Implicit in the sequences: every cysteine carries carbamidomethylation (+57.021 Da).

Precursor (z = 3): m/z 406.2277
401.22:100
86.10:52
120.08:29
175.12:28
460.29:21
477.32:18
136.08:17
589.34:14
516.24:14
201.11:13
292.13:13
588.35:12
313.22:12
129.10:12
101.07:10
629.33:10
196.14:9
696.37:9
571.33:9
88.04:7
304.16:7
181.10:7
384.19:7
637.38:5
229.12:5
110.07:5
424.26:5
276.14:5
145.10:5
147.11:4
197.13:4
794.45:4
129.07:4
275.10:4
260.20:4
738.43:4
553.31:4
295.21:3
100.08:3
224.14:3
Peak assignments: L/I immonium = 86.10; D immonium = 88.04; Q immonium = 101.07; F immonium = 120.08; y1 = 175.12; y3 2+ = 201.11; int LD = 229.12; int FQ = 276.14; b3-H2O = 295.21; y2 = 304.16; b3 = 313.22; y3-NH3 = 384.19; y3 = 401.22; b4 = 460.29; y4 = 516.24; b5-NH3 = 571.33; b5 = 588.35; y5 = 629.33
First choice: KALFQLDPER, low, 60%; else KAIFQLDPER, very low, 35%

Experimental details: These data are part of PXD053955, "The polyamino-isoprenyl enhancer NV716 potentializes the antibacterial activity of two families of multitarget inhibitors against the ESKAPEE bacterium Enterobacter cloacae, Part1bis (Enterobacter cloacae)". Sample species: Enterobacter cloacae. Conditions of this sample: strain: ATCC 23355; material: cell lysate; extract: streptavidin enrichment of click-labelled proteins. Digestion of the proteins employed trypsin. Acquisition was done on Q Exactive Plus. Fragment m/z values are singly charged equivalents where a charge could be assigned, and as recorded otherwise.